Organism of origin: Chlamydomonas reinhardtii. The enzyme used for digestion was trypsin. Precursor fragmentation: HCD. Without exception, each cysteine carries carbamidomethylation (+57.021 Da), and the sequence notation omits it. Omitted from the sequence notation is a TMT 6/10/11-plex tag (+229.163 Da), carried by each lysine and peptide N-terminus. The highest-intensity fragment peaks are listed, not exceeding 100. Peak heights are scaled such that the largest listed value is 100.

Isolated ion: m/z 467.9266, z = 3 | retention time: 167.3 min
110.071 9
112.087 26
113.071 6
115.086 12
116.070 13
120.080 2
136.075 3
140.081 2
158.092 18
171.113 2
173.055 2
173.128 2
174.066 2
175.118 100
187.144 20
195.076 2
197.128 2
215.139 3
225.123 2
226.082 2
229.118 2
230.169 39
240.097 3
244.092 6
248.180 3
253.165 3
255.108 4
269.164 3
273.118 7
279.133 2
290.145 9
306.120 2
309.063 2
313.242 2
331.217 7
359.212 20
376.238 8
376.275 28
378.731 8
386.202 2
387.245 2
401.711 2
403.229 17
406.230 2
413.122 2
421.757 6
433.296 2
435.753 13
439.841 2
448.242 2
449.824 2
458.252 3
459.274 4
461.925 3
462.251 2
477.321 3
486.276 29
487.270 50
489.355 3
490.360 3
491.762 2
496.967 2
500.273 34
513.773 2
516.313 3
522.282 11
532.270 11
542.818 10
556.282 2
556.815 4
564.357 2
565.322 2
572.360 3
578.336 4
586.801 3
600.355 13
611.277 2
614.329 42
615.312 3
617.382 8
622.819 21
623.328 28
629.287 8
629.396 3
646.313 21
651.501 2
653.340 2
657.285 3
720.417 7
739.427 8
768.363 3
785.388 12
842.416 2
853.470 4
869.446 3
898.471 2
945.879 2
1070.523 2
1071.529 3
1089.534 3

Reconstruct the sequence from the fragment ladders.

Neutral precursor mass: 1400.758 Da, from m/z 467.9266 at charge 3+.

y ions read from the C-terminal end; the starting point is water plus a proton (19.018):
y1 175.118: +156.100 = R
y2 290.145: +115.027 = D
y3 403.229: +113.084 = L/I
y4 532.270: +129.041 = E
y5 646.313: +114.043 = N
Subtracting the last y ion from MH+: 755.45 = residues left unassigned

The b ladder begins at 1.007 (a proton) and is read from the N-terminus:
b1 359.212: +358.205 = E with the terminal +229.16
b2 487.270: +128.058 = Q
b3 600.355: +113.085 = L/I

Joining the ladders at b 600.355 and y 646.313: 156.10 = R

Matched to EQLRNELDR, 1400.757 Da calc. The masses do not tell L from I, so that choice is not read from the ladders.

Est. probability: 99%
Peak assignments: 112.087 imm R-NH3, 158.092 y1-NH3, 175.118 y1, 226.082 internal NE-H2O, 229.118 internal LD, 230.169 cleaved tag, 244.092 internal NE, 273.118 y2-NH3, 290.145 y2, 331.217 a1, 359.212 b1, 378.731 b4 2+, 386.202 y3-NH3, 401.711 y6 2+, 403.229 y3, 435.753 b5 2+, 458.252 y7 2+, 459.274 a2, 461.925 precursor-H2O 3+, 462.251 precursor-NH3 3+, 487.270 b2, 491.762 b6-NH3 2+, 500.273 b6 2+, 513.773 y8-NH3 2+, 522.282 y8 2+, 532.270 y4, 556.815 b7 2+, 572.360 a3, 600.355 b3, 614.329 b8 2+, 629.287 y5-NH3, 646.313 y5, 739.427 b4-NH3, 785.388 y6-NH3, 853.470 b5-NH3, 898.471 y7-NH3